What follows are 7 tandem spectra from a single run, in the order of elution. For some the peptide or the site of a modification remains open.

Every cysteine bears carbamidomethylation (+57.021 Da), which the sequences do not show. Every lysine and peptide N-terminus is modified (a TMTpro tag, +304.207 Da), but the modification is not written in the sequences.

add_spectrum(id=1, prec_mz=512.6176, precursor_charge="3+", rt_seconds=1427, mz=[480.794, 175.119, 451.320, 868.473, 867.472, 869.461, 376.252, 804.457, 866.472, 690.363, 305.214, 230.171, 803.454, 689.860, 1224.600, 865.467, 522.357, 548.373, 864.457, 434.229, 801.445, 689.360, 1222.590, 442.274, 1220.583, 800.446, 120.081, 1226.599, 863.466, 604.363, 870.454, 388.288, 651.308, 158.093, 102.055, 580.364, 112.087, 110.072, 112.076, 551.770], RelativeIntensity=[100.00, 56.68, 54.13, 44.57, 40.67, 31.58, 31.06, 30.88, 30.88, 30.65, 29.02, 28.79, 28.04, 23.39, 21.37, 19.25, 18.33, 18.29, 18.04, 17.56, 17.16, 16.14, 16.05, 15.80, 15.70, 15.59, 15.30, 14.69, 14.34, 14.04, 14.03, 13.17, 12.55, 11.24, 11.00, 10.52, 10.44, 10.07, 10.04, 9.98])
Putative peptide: not identified

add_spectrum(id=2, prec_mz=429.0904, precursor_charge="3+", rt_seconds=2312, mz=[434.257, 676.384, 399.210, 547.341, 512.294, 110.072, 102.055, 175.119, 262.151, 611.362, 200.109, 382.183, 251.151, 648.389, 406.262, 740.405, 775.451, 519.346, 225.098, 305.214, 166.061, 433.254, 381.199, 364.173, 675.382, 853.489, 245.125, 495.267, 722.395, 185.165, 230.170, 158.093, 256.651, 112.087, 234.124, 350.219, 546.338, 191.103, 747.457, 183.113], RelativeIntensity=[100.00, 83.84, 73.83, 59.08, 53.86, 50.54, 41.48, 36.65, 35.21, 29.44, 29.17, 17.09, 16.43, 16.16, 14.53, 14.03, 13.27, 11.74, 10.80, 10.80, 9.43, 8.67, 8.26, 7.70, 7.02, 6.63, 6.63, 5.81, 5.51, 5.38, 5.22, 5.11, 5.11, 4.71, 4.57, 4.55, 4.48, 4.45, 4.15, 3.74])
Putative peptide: none found
Some peaks fit a peptide that may have been co-isolated: ELEVIHSR, charge 3, m/z 429.59; its peaks: 175.119: y1, 262.151: y2, 399.210: y3, 512.294: y4, 547.341: b2, 611.362: y5, 676.384: b3, 740.405: y6, 775.451: b4, 853.489: y7

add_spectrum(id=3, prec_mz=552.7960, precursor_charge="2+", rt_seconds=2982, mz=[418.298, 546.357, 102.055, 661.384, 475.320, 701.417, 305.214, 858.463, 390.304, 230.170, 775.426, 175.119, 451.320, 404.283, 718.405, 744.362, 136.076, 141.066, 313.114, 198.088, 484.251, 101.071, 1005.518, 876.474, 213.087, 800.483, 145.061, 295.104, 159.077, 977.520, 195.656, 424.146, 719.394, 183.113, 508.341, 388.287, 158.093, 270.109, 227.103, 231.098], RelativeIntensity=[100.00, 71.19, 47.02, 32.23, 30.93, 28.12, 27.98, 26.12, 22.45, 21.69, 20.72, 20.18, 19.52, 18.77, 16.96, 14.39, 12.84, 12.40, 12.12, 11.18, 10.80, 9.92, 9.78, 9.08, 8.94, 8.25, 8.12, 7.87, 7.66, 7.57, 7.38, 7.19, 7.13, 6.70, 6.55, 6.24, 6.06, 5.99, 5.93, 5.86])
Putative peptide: no peptide assigned

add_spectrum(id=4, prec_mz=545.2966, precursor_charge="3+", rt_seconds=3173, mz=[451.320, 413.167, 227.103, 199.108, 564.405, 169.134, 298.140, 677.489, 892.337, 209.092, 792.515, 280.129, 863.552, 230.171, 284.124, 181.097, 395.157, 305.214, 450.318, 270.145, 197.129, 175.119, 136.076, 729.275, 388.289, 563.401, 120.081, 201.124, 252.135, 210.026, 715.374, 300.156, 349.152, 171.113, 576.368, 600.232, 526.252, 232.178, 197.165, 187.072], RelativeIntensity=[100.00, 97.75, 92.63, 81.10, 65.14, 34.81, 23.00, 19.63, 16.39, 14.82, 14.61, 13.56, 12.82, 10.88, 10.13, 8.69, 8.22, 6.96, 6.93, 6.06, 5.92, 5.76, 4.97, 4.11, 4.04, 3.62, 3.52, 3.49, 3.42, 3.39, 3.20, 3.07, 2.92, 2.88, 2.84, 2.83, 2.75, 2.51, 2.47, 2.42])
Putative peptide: LTGIDDPESVQR, 30%
Fragment ions: 175.119: y1, 305.214: whole tag, 576.368: b3, 715.374: y6

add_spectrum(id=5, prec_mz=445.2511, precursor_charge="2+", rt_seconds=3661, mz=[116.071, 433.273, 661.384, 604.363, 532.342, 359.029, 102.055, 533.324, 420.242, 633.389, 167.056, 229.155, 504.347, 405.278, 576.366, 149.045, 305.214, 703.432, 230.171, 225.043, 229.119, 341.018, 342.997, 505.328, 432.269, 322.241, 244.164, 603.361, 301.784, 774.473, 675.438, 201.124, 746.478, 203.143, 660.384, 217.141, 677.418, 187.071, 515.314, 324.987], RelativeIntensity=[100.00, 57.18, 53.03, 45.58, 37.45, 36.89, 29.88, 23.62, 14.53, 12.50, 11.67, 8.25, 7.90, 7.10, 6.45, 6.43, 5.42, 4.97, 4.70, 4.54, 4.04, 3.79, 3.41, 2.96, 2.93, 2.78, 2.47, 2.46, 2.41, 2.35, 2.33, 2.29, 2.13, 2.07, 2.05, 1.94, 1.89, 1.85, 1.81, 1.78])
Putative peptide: none found

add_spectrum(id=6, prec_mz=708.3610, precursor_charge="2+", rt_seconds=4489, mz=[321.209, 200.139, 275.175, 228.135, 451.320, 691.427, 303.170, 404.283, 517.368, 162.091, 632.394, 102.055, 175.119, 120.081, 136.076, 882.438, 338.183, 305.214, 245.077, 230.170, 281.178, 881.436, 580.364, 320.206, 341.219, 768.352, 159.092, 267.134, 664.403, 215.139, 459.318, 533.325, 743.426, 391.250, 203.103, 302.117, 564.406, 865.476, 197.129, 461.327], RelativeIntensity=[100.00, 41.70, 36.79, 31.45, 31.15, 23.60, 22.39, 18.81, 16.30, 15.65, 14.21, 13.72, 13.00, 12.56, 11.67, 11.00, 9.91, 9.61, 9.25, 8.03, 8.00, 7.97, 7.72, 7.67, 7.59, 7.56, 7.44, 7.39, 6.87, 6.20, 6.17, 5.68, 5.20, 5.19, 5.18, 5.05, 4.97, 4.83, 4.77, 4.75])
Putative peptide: none found

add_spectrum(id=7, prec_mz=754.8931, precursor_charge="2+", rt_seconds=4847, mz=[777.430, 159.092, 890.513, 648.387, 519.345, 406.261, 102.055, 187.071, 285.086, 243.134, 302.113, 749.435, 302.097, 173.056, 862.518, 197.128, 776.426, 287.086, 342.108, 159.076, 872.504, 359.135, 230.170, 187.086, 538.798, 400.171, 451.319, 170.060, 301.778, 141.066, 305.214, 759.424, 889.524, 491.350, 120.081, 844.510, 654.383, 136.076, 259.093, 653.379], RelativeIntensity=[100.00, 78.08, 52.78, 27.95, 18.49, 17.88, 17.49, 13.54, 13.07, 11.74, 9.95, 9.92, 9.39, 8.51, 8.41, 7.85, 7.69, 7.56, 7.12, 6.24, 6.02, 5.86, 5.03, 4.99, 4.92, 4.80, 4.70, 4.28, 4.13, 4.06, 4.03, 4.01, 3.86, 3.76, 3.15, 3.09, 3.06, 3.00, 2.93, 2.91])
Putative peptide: TIEELWDGEI, 35%; else TLEELWDGEI, 35%
I/L variants: identical fragment masses.
Fragment ions for the first candidate: 102.055: immonium E, 159.076: int. GE-CO, 159.092: immonium W, 173.056: int. DG, 187.071: int. GE, 243.134: y2-H2O, 259.093: int. EE, 302.097: int. DGE, 302.113: int. WD, 305.214: whole tag, 359.135: int. WDG, 406.261: b1, 491.350: a2, 519.345: b2, 648.387: b3, 749.435: a4, 759.424: b4-H2O, 777.430: b4, 862.518: a5, 872.504: b5-H2O, 890.513: b5

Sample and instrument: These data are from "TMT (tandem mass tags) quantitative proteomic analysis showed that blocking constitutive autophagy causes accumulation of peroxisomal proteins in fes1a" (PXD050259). The sample originates from Arabidopsis thaliana. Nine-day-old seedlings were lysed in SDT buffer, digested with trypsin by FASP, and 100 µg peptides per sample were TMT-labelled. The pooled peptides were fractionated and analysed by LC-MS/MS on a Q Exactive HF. Conditions of this sample: material: seedlings; medium: MS solid medium. The peptides come from proteins digested with trypsin. Tandem mass spectra were obtained on Q Exactive HF by means of HCD fragmentation.